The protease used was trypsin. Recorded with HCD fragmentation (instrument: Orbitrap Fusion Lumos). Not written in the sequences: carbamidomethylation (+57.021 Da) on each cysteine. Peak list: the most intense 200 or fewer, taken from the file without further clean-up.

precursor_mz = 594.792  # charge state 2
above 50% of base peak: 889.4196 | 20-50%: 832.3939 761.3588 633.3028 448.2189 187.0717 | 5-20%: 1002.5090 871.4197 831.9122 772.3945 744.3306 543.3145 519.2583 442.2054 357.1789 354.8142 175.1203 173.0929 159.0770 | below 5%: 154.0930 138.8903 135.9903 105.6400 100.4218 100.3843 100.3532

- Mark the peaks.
  175.1203 (y1 +R); 448.2189 (y4 +SGE); 519.2583 (y5 +A); 633.3028 (y6 +N); 761.3588 (y7 +Q); 832.3939 (y8 +A); 889.4196 (y9 +G); 1002.5090 (y10 +L); 187.0717 (b2 +DA); 357.1789 (b4 +LG); 744.3306 (y7-NH3); 871.4197 (y9-H2O); 159.0770 (a2)

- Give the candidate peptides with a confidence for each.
  DALGAQNASGER
Posterior probability: 99%

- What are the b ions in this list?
  b2 and b4.